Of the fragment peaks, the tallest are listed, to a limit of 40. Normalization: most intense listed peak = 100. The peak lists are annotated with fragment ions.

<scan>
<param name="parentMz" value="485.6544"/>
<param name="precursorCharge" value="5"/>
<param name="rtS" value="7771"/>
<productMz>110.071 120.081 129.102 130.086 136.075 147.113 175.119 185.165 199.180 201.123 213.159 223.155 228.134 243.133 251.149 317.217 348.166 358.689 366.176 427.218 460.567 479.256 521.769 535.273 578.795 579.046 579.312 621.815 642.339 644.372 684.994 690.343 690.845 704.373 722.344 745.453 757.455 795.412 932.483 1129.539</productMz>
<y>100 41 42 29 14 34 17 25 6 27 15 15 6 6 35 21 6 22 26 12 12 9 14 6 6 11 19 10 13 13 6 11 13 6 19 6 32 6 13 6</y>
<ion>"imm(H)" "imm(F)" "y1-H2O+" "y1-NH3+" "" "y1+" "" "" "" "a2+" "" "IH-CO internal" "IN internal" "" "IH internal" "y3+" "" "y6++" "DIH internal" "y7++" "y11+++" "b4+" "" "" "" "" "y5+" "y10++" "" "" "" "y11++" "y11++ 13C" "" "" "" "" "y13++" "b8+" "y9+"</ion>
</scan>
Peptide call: IDIHINEPLHLFEHHFDGIK - medium, 65% / IDLHINEPLHLFEHHFDGIK - very low, 30%
The sequence fits with Ile and with Leu.
Precursor neutral mass: 2423.236 Da

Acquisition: Metaproteogenomic study of filamentous chemosynthetic microbial biofilms at a shallow-water CO2/H2S gas vent, comparing a young biofilm (grown 4 days on glass slides) with an established filament community on rocks. One sample of each stage was analysed by label-free metaproteomics, with metagenomes used for protein identification. Recorded for this sample: organism: microbial mat metagenome (Epsilon- and Gammaproteobacteria); material: filamentous microbial biofilm; setting: shallow-water marine gas vent, about 3 m depth; extract: total protein, Laemmli buffer and urea, in-gel trypsin digest; method: label-free nanoLC-MS/MS, C18, Q Exactive HF, data-dependent acquisition. The proteins were cleaved with trypsin.